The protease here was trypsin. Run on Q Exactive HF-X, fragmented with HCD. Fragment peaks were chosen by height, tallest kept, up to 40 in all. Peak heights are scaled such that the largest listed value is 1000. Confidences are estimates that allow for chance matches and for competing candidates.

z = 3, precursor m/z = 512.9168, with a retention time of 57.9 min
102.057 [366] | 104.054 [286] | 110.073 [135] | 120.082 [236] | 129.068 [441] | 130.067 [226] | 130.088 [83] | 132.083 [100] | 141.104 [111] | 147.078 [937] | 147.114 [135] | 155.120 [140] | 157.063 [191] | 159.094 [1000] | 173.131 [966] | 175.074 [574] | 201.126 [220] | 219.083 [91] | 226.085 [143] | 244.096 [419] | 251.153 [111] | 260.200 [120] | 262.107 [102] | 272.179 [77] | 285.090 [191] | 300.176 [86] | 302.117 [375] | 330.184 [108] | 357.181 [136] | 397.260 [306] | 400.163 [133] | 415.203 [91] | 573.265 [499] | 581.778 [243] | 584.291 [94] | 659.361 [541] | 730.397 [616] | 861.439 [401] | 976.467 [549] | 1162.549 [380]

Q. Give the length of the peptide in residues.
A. 13 residues.

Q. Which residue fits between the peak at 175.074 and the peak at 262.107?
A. Here the gap is 87.033, a match for serine (S) with its residue mass of 87.032.

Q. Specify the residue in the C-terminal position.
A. It is lysine (K).

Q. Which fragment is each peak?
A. imm. M 104.054, imm. H 110.073, imm. F 120.082, y1-NH3 130.088, a2 147.078, y1 147.114, b2-H2O 157.063, imm. W 159.094, int SI-CO 173.131, b2 175.074, int SI 201.126, b3-H2O 244.096, int HL 251.153, y2 260.200, b3 262.107, int IW-CO 272.179, int IW 300.176, int WD 302.117, y5 2+ 330.184, b4-H2O 357.181, y3 397.260, int FDH 400.163, int IWD 415.203, y9-NH3 2+ 573.265, y9 2+ 581.778, y5 659.361, y6 730.397, y7 861.439, y8 976.467, y9 1162.549

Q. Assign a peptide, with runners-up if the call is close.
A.
1. SSSIWDMAFDHLK (confident)

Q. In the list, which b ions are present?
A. b2 and b3.

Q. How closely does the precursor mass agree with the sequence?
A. Calculation gives m/z 512.9099, hence an error of +13.5 ppm.